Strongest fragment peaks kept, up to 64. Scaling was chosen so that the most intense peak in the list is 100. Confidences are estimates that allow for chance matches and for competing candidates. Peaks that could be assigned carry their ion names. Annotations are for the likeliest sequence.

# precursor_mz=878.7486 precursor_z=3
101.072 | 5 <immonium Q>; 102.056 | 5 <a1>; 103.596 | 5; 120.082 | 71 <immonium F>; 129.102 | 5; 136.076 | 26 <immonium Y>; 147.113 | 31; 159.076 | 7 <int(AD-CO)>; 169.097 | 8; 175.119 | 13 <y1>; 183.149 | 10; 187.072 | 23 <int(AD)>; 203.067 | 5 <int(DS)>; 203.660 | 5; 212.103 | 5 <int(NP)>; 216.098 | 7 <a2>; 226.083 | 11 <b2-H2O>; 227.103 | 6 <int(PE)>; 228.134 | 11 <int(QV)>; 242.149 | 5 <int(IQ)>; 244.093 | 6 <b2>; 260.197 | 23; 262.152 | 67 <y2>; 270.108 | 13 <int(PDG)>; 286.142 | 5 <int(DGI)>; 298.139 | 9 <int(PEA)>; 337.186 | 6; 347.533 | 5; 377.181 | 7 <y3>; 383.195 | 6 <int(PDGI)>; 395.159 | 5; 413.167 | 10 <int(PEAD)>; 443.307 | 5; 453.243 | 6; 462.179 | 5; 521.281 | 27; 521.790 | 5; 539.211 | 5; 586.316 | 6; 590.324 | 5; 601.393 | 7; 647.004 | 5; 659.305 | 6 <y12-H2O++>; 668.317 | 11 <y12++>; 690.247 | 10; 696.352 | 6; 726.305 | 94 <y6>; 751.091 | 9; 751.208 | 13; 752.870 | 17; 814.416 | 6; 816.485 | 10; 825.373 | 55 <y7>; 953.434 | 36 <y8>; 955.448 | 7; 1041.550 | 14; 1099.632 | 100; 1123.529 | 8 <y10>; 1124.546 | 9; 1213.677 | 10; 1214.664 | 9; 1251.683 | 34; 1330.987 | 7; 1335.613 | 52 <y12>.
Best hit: ENPEADGILFVNPDGIQVGEYDSR
How sure: 0.90
Alternatives: none in contention
Monoisotopic mass: 2633.2245 Da | Taxon: Trypanosoma brucei | Stretches of unproven order: E1-N2, P3-N12, P13-D14, G15-I16, G19-Y21

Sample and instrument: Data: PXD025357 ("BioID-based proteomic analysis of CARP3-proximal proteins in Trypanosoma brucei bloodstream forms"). Organism of origin: Trypanosoma brucei. The study asks which proteins lie close to the flagellar tip protein CARP3, which is needed for social motility and tsetse fly salivary gland colonization in Trypanosoma brucei. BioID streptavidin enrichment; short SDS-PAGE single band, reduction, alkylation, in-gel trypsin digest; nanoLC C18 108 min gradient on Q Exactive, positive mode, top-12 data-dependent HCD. Sample conditions: material: cells; time: bloodstream form. For digestion, trypsin was used. The instrument was Q Exactive. The peak lists were processed by MaxQuant, which moves fragments of known charge to their 1+ m/z.